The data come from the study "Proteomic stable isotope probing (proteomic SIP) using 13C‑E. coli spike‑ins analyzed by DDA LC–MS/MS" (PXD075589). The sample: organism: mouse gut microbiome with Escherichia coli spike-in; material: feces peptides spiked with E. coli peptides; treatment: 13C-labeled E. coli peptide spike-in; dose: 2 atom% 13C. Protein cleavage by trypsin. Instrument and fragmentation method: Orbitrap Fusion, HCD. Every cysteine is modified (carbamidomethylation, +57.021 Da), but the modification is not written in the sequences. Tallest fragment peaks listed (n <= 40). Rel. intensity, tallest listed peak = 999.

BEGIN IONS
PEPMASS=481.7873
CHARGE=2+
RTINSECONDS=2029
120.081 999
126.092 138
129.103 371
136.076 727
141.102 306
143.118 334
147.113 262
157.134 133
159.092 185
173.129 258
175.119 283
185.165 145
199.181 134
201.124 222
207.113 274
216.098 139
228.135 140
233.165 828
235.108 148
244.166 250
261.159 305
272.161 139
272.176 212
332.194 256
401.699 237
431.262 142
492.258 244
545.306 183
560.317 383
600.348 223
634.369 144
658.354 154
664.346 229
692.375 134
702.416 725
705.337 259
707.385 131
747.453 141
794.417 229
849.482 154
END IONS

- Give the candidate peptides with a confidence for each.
  LFSALVANK
Reliability: almost certain
Competing matches: nothing close

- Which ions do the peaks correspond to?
  y1: 147.113
y3: 332.194
y4: 431.262
y8: 849.482
b2: 261.159
b7: 702.416
y1-H2O: 129.103
a2: 233.165
internal SAL: 272.161
imm(F): 120.081

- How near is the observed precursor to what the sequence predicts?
  Calculated m/z: 481.7871; error: +0.4 ppm.

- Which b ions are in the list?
  b2 and b7.

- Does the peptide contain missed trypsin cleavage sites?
  Count: 0.

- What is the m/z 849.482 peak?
  m/z 849.482, ion y8, the last 8 residues (FSALVANK), charge 1+.